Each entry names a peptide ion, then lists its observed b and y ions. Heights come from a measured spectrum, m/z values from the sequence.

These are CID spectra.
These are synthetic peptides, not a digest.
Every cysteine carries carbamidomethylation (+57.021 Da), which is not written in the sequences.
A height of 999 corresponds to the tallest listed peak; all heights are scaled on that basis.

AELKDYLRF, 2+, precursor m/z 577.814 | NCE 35
{201.087, 80} <b2>
{314.171, 40} <b3>
{322.187, 40} <y2>
{357.184, 20} <y5++>
{421.232, 140} <y6++>
{435.271, 50} <y3>
{442.266, 20} <b4>
{477.774, 999} <y7++>
{495.274, 250} <b8++>
{542.295, 40} <y8++>
{557.293, 100} <b5>
{598.335, 220} <y4>
{713.362, 619} <y5>
{720.356, 10} <b6>
{833.440, 20} <b7>
{841.457, 210} <y6>
{954.541, 90} <y7>

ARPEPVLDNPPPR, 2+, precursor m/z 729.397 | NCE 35
{228.146, 50} <b2>
{272.172, 20} <y2>
{325.198, 20} <b3>
{369.224, 50} <y3>
{382.227, 30} <b7++>
{439.740, 20} <b8++>
{454.241, 160} <b4>
{466.277, 280} <y4>
{496.762, 40} <b9++>
{502.780, 40} <y9++>
{545.288, 30} <b10++>
{551.294, 30} <b5>
{567.301, 20} <y10++>
{580.320, 909} <y5>
{615.828, 50} <y11++>
{642.341, 30} <b12++>
{650.362, 40} <b6>
{693.878, 40} <y12++>
{695.347, 50} <y6>
{763.446, 20} <b7>
{808.431, 20} <y7>
{878.473, 999} <b8>
{907.500, 10} <y8>
{992.516, 270} <b9>
{1004.552, 310} <y9>
{1089.569, 20} <b10>
{1230.648, 300} <y11>
{1283.674, 10} <b12>

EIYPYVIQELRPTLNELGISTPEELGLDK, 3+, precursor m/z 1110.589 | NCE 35
{406.197, 10} <b3>
{432.245, 30} <y4>
{545.329, 30} <y5>
{601.319, 20} <y11++>
{666.313, 10} <b5>
{674.372, 20} <y6>
{686.372, 20} <y13++>
{702.880, 20} <b11++>
{765.382, 60} <b6>
{803.415, 20} <y7>
{858.472, 30} <b14++>
{864.457, 10} <y16++>
{878.466, 40} <b7>
{900.467, 410} <y8>
{915.493, 50} <b15++>
{963.507, 679} <y18++>
{980.015, 80} <b16++>
{1001.515, 300} <y9>
{1006.524, 30} <b8>
{1036.557, 220} <b17++>
{1041.557, 340} <y19++>
{1065.068, 160} <b18++>
{1088.547, 609} <y10>
{1098.099, 100} <y20++>
{1121.609, 80} <b19++>
{1135.567, 30} <b9>
{1162.621, 180} <y21++>
{1165.126, 120} <b20++>
{1201.631, 100} <y11>
{1215.649, 90} <b21++>
{1226.650, 240} <y22++>
{1248.651, 70} <b10>
{1258.652, 390} <y12>
{1283.192, 500} <y23++>
{1328.697, 10} <b23++>
{1332.726, 50} <y24++>
{1371.737, 80} <y13>
{1393.218, 20} <b24++>
{1404.752, 260} <b11>
{1414.258, 20} <y25++>
{1449.760, 50} <b25++>
{1462.784, 999} <y26++>
{1478.271, 20} <b26++>
{1500.779, 30} <y14>
{1501.805, 20} <b12>
{1534.813, 30} <b27++>
{1544.316, 260} <y27++>
{1614.822, 20} <y15>
{1715.937, 10} <b14>
{1926.007, 30} <y18>

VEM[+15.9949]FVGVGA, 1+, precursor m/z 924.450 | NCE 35
{523.222, 30} <b4>
{549.303, 10} <y6>
{622.291, 140} <b5>
{679.312, 130} <b6>
{696.339, 30} <y7>
{778.380, 999} <b7>
{835.402, 180} <b8>